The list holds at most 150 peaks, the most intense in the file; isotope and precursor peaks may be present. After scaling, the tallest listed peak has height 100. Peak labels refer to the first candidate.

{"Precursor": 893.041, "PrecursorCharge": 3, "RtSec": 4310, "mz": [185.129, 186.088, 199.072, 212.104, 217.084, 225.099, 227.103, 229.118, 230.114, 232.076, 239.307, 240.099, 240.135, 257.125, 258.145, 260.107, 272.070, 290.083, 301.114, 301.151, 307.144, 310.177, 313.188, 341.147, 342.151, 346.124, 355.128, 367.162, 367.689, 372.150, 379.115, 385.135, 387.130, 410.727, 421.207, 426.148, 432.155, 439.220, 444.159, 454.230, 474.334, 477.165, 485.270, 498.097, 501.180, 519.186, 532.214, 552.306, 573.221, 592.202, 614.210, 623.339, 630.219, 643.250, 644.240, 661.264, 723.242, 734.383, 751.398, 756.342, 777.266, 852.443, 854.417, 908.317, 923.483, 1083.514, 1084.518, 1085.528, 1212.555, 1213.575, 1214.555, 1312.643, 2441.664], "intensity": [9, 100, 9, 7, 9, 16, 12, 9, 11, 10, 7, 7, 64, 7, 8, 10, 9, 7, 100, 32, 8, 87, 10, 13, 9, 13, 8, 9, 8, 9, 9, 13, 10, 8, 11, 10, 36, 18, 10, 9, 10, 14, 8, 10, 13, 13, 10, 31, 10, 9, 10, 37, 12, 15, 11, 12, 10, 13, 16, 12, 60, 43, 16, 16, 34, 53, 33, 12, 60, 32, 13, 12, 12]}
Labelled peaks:
- y2+, 310.177
- y3+, 439.220
- y4+, 552.306
- y5+, 623.339
- y6+, 751.398
- y7+, 852.443
- y8+, 923.483
- y9+, 1083.514
- y10+, 1212.555
- b2+, 186.088
- b3+, 301.114
- b4+, 432.155
- b5+, 519.186
- b7+, 777.266
- b8+, 908.317
- y3-H2O+, 421.207
- y6-NH3++, 367.689
- b5-H2O+, 501.180
- b6-H2O+, 630.219
- internal AL, 185.129
- internal SE-H2O, 199.072
- internal TQ-H2O, 212.104
- internal SE, 217.084
- internal VE, 229.118
- internal TQ, 230.114
- internal C(+57.02)A, 232.076
- internal EK-H2O, 240.135
- internal QQ, 257.125
- internal EK, 258.145
- internal MQ, 260.107
- internal EC(+57.02)-H2O, 272.070
- internal EC(+57.02), 290.083
- internal ATQ, 301.151
- internal QAL, 313.188
- internal SEE, 346.124
- internal QQD, 372.150
- internal MSEE, 477.165
- y9+ 13C, 1084.518
- y9+ 13C2, 1085.528
Candidates, best first:
1) NADMSEEMQQDSVEC(+57.02)ATQALEKY 0.99
Molecular formula: C107H169N29O45S3
Intensity explained: 73%
Source protein: Dynein light chain 1, cytoplasmic (DYNLL1, P63167)
Protein positions: 10-32
Organism: Homo sapiens

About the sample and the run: Sampled organism(s): Homo sapiens. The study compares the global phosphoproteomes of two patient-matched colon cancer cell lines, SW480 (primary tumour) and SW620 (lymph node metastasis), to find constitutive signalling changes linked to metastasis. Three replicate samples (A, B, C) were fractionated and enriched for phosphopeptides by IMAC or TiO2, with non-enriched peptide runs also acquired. Sample conditions: material: cultured colon cancer cells; method: Q Exactive LC-MS/MS. Fragmentation mode: HCD.